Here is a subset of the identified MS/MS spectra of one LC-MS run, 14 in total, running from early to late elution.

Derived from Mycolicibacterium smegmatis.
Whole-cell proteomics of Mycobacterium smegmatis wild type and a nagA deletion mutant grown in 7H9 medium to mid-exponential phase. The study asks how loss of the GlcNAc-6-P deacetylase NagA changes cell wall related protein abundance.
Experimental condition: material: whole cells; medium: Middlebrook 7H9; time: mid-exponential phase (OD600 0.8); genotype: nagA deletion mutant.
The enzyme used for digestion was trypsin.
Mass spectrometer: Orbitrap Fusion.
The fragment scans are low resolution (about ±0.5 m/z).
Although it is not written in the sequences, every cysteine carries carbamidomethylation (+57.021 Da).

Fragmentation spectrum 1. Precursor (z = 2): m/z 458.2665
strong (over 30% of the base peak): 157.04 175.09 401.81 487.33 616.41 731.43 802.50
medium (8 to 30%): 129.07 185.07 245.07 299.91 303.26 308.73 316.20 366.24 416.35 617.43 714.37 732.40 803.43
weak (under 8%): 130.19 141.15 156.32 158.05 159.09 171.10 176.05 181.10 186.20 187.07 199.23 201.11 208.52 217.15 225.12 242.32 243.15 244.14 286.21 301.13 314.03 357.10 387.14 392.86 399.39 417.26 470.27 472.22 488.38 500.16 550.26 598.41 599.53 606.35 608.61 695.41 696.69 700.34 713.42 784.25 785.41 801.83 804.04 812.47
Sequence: LADEAIKR
Confidence: 99%
Protein's organism: Mycolicibacterium smegmatis
Peak identities:
731.43	y6
802.50	y7
157.04	a2 or y1-18
616.41	y5
487.33	y4
175.09	y1
401.81	y7^2
185.07	b2
299.91	y5-18^2
366.24	y6^2
732.40	y6 iso1
416.35	y3
803.43	y7 iso1
308.73	y5^2
303.26	y2
714.37	y6-17
617.43	y5 iso1
286.21	y2-17
598.41	y5-18
244.14	y4^2
399.39	y3-17
488.38	y4 iso1
417.26	y3 iso1
470.27	y4-17
785.41	y7-17

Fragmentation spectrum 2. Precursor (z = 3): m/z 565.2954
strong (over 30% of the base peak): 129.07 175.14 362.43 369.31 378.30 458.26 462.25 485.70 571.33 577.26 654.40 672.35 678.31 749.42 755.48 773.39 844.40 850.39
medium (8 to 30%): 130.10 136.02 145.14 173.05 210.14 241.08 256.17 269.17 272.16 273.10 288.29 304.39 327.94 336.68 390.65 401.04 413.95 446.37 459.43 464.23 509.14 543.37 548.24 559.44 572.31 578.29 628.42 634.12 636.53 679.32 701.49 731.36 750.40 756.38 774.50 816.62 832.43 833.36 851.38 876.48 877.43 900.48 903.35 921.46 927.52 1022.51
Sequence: RLSTITTATATDSAER
Confidence: 99%
Protein's organism: Mycolicibacterium smegmatis
Peak identities:
678.31	y6
462.25	y4
458.26	b4
850.39	y8
175.14	y1
577.26	y5
749.42	y7
571.33	b5
672.35	b6
755.48	b7-18
129.07	a1
654.40	b6-18
844.40	b8
773.39	b7
851.38	y8 iso1
679.32	y6 iso1
413.95	b8-18^2
543.37	a5
774.50	b7 iso1
572.31	b5 iso1
336.68	b6^2
750.40	y7 iso1
578.29	y5 iso1
921.46	y9
464.23	b9-18^2
459.43	b4 iso1
731.36	y7-18
833.36	y8-17
832.43	y8-18
927.52	b9-18
756.38	b7-18 iso1
1022.51	y10

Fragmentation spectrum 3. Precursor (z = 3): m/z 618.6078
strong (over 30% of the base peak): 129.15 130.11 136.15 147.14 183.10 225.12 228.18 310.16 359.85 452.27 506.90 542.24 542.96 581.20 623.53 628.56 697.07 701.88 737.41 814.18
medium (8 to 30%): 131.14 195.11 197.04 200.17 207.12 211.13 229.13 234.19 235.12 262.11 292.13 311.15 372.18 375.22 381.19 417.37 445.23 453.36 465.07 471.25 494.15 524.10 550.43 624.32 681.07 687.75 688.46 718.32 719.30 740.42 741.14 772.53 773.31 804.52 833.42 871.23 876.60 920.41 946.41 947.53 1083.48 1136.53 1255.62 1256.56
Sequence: LNFSHGDYSDHEAAYK
Confidence: 99%
Protein's organism: Mycolicibacterium smegmatis
Peak identities:
228.18	b2
697.07	y12^2
136.15	imm(Y)
147.14	y1
130.11	y1-17
129.15	y1-18
581.20	y5 or y15^3
310.16	y2
701.88	b12^2
628.56	y11^2
359.85	y6^2
452.27	y4
542.24	y9^2
737.41	b13^2
814.18	y14^2
211.13	b2-17
740.42	y13^2
1255.62	y11
871.23	y15^2
718.32	y6
1256.56	y11 iso1
1083.48	y9
381.19	y3
465.07	y12^3
920.41	y8
1136.53	b10
200.17	a2
453.36	y4 iso1
833.42	y7
494.15	y13^3
445.23	b4-17
375.22	b3
417.37	y7^2

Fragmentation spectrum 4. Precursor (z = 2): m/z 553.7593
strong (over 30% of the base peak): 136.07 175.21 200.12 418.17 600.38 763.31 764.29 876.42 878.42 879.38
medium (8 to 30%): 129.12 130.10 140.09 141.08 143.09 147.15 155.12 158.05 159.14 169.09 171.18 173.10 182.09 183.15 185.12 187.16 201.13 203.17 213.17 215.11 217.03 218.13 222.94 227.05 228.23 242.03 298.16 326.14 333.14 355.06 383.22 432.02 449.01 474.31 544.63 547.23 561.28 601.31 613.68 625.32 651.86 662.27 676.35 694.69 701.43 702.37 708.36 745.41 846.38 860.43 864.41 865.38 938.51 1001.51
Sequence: ETISEEGWR
Confidence: 99%
Protein's organism: Mycolicibacterium smegmatis
Peak identities:
763.31	y6
175.21	y1
764.29	y6 iso1
876.42	y7
418.17	y3
676.35	y5
547.23	y4
213.17	b2-18
159.14	imm(W)
158.05	y1-17
203.17	a2
544.63	prec-18^2
326.14	b3-18

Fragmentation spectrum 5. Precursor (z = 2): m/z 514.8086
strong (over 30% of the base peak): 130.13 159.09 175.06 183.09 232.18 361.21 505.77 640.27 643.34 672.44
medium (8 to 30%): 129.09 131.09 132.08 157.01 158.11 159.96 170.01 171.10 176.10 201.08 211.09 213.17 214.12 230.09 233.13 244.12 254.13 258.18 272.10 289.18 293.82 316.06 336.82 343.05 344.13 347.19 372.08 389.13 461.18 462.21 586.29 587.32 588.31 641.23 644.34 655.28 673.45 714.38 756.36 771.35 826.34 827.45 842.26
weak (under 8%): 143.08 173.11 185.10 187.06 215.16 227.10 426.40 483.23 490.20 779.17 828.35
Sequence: SAVVPLTSVR
Confidence: 99%
Protein's organism: Mycolicibacterium smegmatis
Peak identities:
159.09	b2
175.06	y1
361.21	y3
672.44	y6
505.77	prec-18^2
258.18	b3
230.09	a3
771.35	y7
336.82	y6^2
673.45	y6 iso1
426.40	a5

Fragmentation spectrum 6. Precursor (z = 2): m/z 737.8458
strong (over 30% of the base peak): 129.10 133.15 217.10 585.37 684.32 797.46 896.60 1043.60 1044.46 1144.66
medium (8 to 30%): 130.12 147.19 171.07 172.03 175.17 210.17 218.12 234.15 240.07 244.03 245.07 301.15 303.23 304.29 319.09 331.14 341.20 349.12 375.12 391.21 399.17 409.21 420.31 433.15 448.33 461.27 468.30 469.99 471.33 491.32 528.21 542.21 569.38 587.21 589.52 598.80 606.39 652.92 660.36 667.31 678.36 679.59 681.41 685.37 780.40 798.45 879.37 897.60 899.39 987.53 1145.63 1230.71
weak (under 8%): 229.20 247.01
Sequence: MIGEGAESLPADER
Confidence: 90%
Protein's organism: Mycolicibacterium smegmatis
Peak identities:
217.10	a2
1044.46	y10
304.29	y2
175.17	y1
245.07	b2
587.21	y5
1230.71	y12
987.53	y9
899.39	y8-17

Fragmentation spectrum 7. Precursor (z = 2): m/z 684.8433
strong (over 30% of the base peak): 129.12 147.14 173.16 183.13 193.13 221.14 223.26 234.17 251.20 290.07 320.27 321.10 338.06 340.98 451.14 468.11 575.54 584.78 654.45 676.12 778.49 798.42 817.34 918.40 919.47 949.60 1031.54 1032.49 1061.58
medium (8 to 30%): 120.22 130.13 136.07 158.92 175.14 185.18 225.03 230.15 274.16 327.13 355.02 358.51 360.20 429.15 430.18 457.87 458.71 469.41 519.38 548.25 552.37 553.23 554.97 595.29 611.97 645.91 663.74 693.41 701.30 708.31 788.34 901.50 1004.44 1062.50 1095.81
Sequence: SLHLTYGEFSSK
Confidence: 99%
Protein's organism: Mycolicibacterium smegmatis
Peak identities:
338.06	b3
129.12	y1-18
584.78	y10^2
918.40	y8
1031.54	y9
654.45	y6
817.34	y7
451.14	b4
173.16	a2
919.47	y8 iso1
468.11	y4
1032.49	y9 iso1
147.14	y1
183.13	b2-18
676.12	prec-18^2
234.17	y2
901.50	b8
136.07	imm(Y)
120.22	imm(F)
611.97	b11^2
552.37	b5

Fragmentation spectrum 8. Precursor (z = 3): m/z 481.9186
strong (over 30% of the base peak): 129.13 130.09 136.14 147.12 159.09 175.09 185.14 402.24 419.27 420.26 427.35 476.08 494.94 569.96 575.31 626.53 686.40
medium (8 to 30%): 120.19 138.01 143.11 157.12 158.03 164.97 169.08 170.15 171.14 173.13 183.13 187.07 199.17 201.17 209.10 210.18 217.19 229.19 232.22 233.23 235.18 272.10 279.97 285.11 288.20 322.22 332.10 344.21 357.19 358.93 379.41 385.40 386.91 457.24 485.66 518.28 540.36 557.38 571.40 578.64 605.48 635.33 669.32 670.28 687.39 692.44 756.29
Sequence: AM(ox)AHLESLGVPFR
Confidence: 99%
Protein's organism: Mycolicibacterium smegmatis
Peak identities:
419.27	y3
175.09	y1
626.53	b12-18^2
575.31	y5
476.08	prec-18^3
427.35	b4
420.26	y3 iso1
120.19	imm(F)
635.33	b12^2
322.22	y2
157.12	y1-18
518.28	y4
540.36	b5
272.10	b3-18
756.29	b7
669.32	b6

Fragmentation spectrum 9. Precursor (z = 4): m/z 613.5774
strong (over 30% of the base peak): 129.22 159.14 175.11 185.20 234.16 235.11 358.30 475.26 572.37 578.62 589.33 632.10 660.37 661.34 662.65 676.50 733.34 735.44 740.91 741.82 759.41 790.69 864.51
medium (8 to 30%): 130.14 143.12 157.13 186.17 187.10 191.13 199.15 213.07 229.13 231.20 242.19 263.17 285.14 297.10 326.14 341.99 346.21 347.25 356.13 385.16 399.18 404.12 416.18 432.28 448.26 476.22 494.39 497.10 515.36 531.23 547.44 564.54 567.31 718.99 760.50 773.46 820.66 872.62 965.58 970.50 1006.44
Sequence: AFKEVEEHQGPVEVLVANAGISK
Confidence: 99%
Protein's organism: Mycolicibacterium smegmatis
Peak identities:
740.91	b13^2
660.37	y7
790.69	b14^2
759.41	y8
676.50	b12^2
578.62	b10^2
475.26	y5
589.33	y6
661.34	y7 iso1
234.16	y2
191.13	a2
404.12	y4
872.62	y9
760.50	y8 iso1
448.26	a4
347.25	y3 or b3
970.50	b8

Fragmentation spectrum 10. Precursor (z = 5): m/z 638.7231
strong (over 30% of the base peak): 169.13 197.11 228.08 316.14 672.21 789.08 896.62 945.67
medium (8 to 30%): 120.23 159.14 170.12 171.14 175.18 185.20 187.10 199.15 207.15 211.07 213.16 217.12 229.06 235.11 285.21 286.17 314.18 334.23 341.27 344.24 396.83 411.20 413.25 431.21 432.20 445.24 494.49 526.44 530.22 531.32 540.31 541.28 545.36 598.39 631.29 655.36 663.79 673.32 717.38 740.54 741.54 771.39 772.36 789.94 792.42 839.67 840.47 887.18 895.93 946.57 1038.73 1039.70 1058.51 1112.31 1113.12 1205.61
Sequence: VQLDTDVPVFSVVLTPHHFHEHDEHVR
Confidence: 99%
Protein's organism: Mycolicibacterium smegmatis
Peak identities:
789.08	y12^2
672.21	b6
945.67	y15^2
228.08	b2
839.67	y13^2
740.54	y11^2
771.39	b7
175.18	y1
540.31	y4
673.32	b6 iso1
1112.31	y18^2
792.42	y6
1058.51	y8
772.36	b7 iso1
895.93	y14^2
655.36	y5
1205.61	y9
120.23	imm(F)
411.20	y3
1038.73	y17^2
341.27	b3
541.28	y4 iso1
396.83	y6^2
211.07	b2-17

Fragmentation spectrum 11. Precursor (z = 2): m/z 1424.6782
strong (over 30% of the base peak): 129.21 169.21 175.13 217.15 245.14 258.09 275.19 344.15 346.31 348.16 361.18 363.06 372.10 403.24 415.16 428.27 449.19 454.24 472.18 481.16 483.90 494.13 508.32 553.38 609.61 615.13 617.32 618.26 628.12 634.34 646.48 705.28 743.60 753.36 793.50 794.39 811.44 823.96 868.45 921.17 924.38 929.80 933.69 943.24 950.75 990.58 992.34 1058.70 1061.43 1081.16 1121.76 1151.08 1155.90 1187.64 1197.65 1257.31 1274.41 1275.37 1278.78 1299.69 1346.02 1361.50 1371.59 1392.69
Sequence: EYGVSQM(ox)PVVGAEPPVMAGEVAGSVSER
Confidence: 85%
Could also be: anything else [15%]
Protein's organism: Mycolicibacterium smegmatis
Peak identities:
175.13	y1
743.60	y15^2
634.34	y6
705.28	y7
449.19	b4
1061.43	y11
811.44	b7
1278.78	y26^2
990.58	y10

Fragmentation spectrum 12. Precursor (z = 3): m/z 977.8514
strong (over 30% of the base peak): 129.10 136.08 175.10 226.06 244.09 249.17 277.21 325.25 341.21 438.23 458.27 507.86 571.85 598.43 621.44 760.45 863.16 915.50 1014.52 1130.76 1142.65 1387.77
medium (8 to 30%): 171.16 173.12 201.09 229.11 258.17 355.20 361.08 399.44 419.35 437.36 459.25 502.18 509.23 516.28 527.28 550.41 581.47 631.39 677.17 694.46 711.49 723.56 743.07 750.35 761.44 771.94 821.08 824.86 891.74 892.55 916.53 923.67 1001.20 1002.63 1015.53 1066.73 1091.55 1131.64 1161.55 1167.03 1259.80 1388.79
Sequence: VADKIEAGMVFVNAVGAEGAELPFGGVKR
Confidence: 99%
Peak identities:
760.45	y7
1014.52	b10
175.10	y1
458.27	b9^2
1387.77	y14
915.50	b9
507.86	b10^2
1130.76	y11
509.23	b5-18
1161.55	b11
258.17	a3
723.56	b14^2
1015.53	b10 iso1
761.44	y7 iso1
892.55	b18-18^2
1002.63	y9
1259.80	y25^2 or y12
527.28	b5
694.46	y14^2
1131.64	y11 iso1
916.53	b9 iso1
1388.79	y14 iso1
516.28	y5
437.36	y8^2
171.16	b2
581.47	b11^2

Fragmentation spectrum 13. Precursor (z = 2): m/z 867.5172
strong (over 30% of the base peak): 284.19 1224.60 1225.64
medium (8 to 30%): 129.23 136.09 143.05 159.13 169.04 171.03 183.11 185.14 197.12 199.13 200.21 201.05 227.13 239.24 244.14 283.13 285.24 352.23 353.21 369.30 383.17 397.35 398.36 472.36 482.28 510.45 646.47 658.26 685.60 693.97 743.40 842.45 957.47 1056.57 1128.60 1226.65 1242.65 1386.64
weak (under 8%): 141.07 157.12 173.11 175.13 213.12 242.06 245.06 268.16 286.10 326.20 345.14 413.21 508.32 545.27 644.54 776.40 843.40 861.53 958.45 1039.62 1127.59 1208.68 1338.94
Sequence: GLILLPAVDVVNGQAVR
Confidence: 99%
Protein's organism: Mycolicibacterium smegmatis
Peak identities:
284.19	b3
1224.60	y12
1225.64	y12 iso1
397.35	b4
369.30	a4
482.28	a5
171.03	b2
143.05	a2
842.45	y8
743.40	y7
1056.57	y10
957.47	y9
510.45	b5
175.13	y1
1127.59	y11
345.14	y3
1039.62	y10-17
843.40	y8 iso1
157.12	y1-18
958.45	y9 iso1

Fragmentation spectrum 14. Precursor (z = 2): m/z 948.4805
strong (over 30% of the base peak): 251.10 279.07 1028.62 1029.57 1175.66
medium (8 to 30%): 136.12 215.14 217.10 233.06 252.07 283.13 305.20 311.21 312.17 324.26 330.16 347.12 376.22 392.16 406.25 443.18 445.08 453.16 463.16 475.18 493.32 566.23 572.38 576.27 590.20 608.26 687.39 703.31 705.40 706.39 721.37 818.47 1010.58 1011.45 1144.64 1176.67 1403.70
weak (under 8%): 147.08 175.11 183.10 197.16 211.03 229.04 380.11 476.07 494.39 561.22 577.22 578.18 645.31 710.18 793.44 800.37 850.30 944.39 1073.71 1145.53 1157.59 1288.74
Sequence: YFLDNVAEWILELDR
Confidence: 90%
Protein's organism: Mycolicibacterium smegmatis
Peak identities:
1144.64	y9
283.13	a2
311.21	b2
406.25	b3-18
1145.53	y9 iso1
944.39	y7
793.44	y13^2
645.31	y5
175.11	y1
1073.71	y8